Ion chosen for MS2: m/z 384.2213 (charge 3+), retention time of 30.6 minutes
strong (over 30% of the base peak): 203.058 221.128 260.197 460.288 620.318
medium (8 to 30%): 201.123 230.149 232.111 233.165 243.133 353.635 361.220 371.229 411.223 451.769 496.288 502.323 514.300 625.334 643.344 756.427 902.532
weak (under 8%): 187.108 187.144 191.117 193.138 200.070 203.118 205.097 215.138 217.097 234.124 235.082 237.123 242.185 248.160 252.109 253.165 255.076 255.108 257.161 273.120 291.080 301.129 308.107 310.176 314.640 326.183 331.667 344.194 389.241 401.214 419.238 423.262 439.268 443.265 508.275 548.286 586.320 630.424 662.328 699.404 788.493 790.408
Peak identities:
ion	m/z
y2	260.20
y3	389.24
y4	502.32
y5	630.42
y7	788.49
y8++	423.26
y9	902.53
y9++	451.77
y2-H2O	242.19
y3-H2O	371.23
a2	221.13
int GGGT	273.12
int GGTK	344.19
Best match: TFGGGTKLEIK
Posterior probability: 50%
Lower-ranked matches: TFGGGTKLELK (prob. 50%)
The I/L forms fit the peaks equally well.
Measured neutral mass: 1149.642 Da

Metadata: Proteolysis: trypsin. Data were collected with HCD fragmentation on Q Exactive.